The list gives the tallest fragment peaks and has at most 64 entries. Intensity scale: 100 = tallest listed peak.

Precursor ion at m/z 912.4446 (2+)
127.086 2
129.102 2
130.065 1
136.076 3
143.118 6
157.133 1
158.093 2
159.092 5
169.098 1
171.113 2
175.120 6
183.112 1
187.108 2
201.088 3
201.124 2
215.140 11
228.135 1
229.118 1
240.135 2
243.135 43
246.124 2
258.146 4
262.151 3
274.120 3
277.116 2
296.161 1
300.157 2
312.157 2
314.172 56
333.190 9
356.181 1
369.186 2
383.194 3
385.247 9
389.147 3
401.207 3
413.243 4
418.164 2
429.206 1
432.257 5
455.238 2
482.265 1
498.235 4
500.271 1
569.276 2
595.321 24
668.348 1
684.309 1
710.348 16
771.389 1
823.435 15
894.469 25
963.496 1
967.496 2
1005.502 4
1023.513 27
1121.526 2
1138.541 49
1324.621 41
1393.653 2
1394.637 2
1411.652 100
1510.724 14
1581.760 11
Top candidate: LEAVSWDEALDYVASR - confident
Modified residues: none
Chemical formula: C81H122N20O28
Theoretical neutral mass: 1822.8737 Da
Error: +0.5 ppm
Intensity explained: 93%
Backbone bonds with an ion: 14 of 15
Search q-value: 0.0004
Protein match: Formate dehydrogenase subunit alpha (fdhF, A0A7H8UAY9)
Position in protein: 75-90
Protein's organism: Enterobacter cloacae
What each peak is:
127.086 2 ?
129.102 2 ?
130.065 1 ?
136.076 3 Imm-Y
143.118 6 internal AV-CO
157.133 1 ?
158.093 2 y1-NH3
159.092 5 Imm-W
169.098 1 internal VS-H2O
171.113 2 internal AV
175.120 6 y1
183.112 1 ?
187.108 2 internal VS
201.088 3 internal EA
201.124 2 internal LD-CO
215.140 11 a2
228.135 1 ?
229.118 1 internal LD
240.135 2 internal AVS-H2O
243.135 43 b2
246.124 2 internal SW-CO
258.146 4 internal AVS
262.151 3 y2
274.120 3 internal SW
277.116 2 ?
296.161 1 b3-H2O
300.157 2 internal EAV
312.157 2 ?
314.172 56 b3
333.190 9 y3
356.181 1 ?
369.186 2 ?
383.194 3 ?
385.247 9 a4
389.147 3 internal SWD
401.207 3 ?
413.243 4 b4
418.164 2 ?
429.206 1 internal DEAL
432.257 5 y4
455.238 2 ?
482.265 1 b5-H2O
498.235 4 ?
500.271 1 b5
569.276 2 ?
595.321 24 y5
668.348 1 b6-H2O
684.309 1 ?
710.348 16 y6
771.389 1 ?
823.435 15 y7
894.469 25 y8
963.496 1 ?
967.496 2 ?
1005.502 4 y9-H2O
1023.513 27 y9
1121.526 2 ?
1138.541 49 y10
1324.621 41 y11
1393.653 2 y12-H2O
1394.637 2 y12-NH3
1411.652 100 y12
1510.724 14 y13
1581.760 11 y14

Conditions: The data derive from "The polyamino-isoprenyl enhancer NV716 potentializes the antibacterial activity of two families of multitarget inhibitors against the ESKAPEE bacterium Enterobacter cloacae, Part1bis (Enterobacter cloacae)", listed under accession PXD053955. Derived from Enterobacter cloacae. Sample conditions: strain: ATCC 23355; material: cell lysate; extract: streptavidin enrichment of click-labelled proteins. Proteins were digested with trypsin. Which instrument? Q Exactive Plus. Fragment m/z values are singly charged equivalents where a charge could be assigned, and as recorded otherwise.